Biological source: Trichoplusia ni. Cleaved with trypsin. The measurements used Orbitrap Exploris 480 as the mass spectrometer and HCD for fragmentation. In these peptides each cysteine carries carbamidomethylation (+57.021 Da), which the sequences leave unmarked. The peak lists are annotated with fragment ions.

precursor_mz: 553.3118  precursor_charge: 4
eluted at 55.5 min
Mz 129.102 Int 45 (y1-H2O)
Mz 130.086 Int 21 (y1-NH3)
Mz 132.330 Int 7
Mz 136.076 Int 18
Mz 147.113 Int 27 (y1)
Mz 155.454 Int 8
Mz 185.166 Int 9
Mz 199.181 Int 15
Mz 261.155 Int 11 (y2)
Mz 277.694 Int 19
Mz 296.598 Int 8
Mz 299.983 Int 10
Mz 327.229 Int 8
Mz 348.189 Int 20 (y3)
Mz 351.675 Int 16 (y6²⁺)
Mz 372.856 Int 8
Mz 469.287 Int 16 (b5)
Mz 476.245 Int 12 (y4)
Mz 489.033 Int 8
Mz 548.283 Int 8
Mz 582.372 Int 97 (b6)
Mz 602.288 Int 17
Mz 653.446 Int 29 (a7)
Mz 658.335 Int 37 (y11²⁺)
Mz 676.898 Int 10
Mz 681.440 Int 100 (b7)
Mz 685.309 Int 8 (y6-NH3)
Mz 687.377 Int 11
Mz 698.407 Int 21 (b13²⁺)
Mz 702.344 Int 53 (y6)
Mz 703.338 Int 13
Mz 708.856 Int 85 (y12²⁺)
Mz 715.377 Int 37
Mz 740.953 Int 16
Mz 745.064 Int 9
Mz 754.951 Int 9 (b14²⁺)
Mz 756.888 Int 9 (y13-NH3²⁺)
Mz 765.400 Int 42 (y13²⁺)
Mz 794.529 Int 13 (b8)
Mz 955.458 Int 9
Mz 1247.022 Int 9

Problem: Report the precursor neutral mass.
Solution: 2209.218 Da. Working: subtract the proton mass 1.00728 from the m/z, then multiply by 4.

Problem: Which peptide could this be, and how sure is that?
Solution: AVRAALVITSQREIPEQSNK
Confidence in the match: confident, 99%